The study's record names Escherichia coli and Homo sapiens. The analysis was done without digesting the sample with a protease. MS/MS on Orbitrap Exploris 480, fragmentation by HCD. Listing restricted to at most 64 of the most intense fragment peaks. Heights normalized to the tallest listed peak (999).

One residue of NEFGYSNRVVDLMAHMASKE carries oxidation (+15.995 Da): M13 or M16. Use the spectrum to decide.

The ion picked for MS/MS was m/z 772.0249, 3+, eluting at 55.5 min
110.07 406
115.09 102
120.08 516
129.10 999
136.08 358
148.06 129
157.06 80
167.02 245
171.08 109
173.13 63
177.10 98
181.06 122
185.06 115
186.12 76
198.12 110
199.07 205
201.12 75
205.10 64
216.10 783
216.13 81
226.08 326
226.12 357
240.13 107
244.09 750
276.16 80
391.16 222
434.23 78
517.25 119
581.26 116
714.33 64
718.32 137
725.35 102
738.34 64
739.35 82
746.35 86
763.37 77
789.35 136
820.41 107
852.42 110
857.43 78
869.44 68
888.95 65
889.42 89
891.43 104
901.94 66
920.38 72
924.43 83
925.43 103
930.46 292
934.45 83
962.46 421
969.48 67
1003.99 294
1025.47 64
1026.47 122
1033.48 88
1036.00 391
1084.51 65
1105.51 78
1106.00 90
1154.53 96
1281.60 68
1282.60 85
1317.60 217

A fit to y5 at 581.26, y6 at 718.32 and y7 at 789.35 is obtained with M16 and not with M13. Localized to M16: NEFGYSNRVVDLMAHM[+15.9949]ASKE.

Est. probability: 99%
Ion assignments: 148.06 = y1, 276.16 = y2, 434.23 = y4, 581.26 = y5, 718.32 = y6, 789.35 = y7, 1033.48 = y9, 517.25 = y9^2, 852.42 = y15^2, 962.46 = y17^2, 1036.00 = y18^2, 244.09 = b2, 391.16 = b3, 1281.60 = b11, 763.37 = b13^2, 969.48 = y9-CH4SO, 1084.51 = y10-CH4SO, 820.41 = y15-CH4SO^2, 925.43 = y16-NH3^2, 930.46 = y17-CH4SO^2, 1003.99 = y18-CH4SO^2, 226.08 = b2-H2O, 216.10 = a2, 177.10 = internal FG-CO, 198.12 = internal SK-H2O, 205.10 = internal FG, 216.13 = internal SK, 110.07 = Imm-H, 120.08 = Imm-F, 136.08 = Imm-Y, 1282.60 = b11 isotope